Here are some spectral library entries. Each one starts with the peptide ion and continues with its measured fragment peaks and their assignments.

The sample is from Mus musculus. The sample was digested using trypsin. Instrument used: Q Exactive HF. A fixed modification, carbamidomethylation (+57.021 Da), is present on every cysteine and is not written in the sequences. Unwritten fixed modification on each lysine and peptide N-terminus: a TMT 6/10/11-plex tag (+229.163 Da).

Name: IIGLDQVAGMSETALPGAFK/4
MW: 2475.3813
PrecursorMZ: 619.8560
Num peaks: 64
101.072 102 imm. Q
102.056 32 imm. E
104.053 137 imm. M
110.072 32
120.081 130 imm. F
133.061 114
143.118 39 internal IG-CO
155.082 310 internal PG
171.113 63 internal IG
173.092 46 internal TA
189.087 35 internal SE-CO
195.077 31
198.124 35
199.072 47 internal SE-H2O
213.087 63
217.082 83 internal SE
219.080 33 internal MS
226.083 36
226.119 194 internal PGA
228.134 45 internal QV
229.118 45 internal LD
230.170 464 intact tag
244.093 147 internal DQ
258.091 40 internal GMS-H2O
276.102 34 internal GMS
282.109 54
284.124 41
286.140 73 internal GLD
298.140 30
300.119 165 internal SET-H2O
313.726 55
315.260 119 a1
318.130 65 internal SET
343.254 317 b1
345.193 45
371.156 59
371.239 64
374.732 226 y5++
376.276 563 y1
379.753 43
399.224 45 internal IGLD
435.269 85
453.288 48
456.339 312 b2
473.329 35
484.803 146
513.361 584 b3
520.323 53
523.345 436 y2
591.330 30
594.383 248 y3
598.450 85 a4
626.445 509 b4
651.404 603 y4
741.472 624 b5
747.455 37
748.457 999 y5
758.499 128
841.536 99 a6
861.540 48 y6
869.531 788 b6
968.598 142 b7
1039.637 92 b8
1096.658 140 b9
ID confidence: near certain

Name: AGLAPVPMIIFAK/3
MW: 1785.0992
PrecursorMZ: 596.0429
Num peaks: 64
104.054 32 imm. M
120.081 360 imm. F
133.086 54
136.076 56
153.103 202
159.092 82
175.120 142
176.160 31
183.150 80
188.160 34
199.181 51
201.106 289 internal PM-CO
211.144 53
229.101 444 internal PM
230.171 676 intact tag
239.095 31
240.097 33
241.092 54
247.197 28
285.011 127
286.010 99
287.007 114
294.182 30 internal PVP
299.062 59
300.062 79
301.059 30
320.205 161
327.214 33
342.184 135 internal PMI
343.255 112
356.071 79
357.068 92
358.229 163 b2
368.229 91
376.276 482 y1
385.257 131
414.291 31
430.286 64 y2-NH3
433.297 60
443.319 157 a3
447.314 464 y2
471.314 473 b3
476.309 55
498.341 30
514.358 82 a4
542.351 999 b4
570.382 107
578.417 68
594.382 588 y3
639.406 144 b5
653.419 126
671.432 84
684.421 33
692.396 50
704.361 76
707.467 216 y4
710.413 32
710.478 225 a6
738.474 810 b6
742.469 110
817.448 64
820.549 67 y5
931.486 32
966.565 164 b8
ID confidence: near certain

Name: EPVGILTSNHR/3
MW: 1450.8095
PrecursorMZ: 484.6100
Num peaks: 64
110.072 157 imm. H
112.087 26 imm. R-NH3
113.108 23
136.076 71
141.102 66
142.086 22
142.123 22
143.118 49
158.093 57 y1-NH3
169.097 34
169.134 38 internal PV-CO
173.150 23
175.119 272 y1
187.144 29
197.128 35 internal PV
204.135 85
205.634 35
230.170 253 intact tag
235.083 24
252.110 34 internal NH
252.146 57
254.151 42 internal PVG
264.174 49
264.655 26
295.151 61 y2-NH3
307.654 21 y5++
312.178 75 y2
331.218 154 a1
339.141 30 internal SNH
358.210 25
359.213 745 b1
365.238 41
376.276 22
393.234 190
409.195 44 y3-NH3
412.194 27
426.222 70 y3
440.189 27 internal TSNH
456.266 287 b2
496.226 44 y4-NH3
513.254 224 y4
527.340 148 a3
528.303 65
554.269 24
555.293 21
555.335 193 b3
556.297 380
568.366 22
570.274 34
584.362 61 a4
596.293 47 y5-H2O
597.274 57 y5-NH3
611.356 37
612.356 999 b4
614.302 433 y5
653.349 32
697.446 139 a5
709.375 41 y6-H2O
710.364 34 y6-NH3
725.441 167 b5
727.385 220 y6
738.441 39
766.436 42
897.492 35 y8
ID confidence: near certain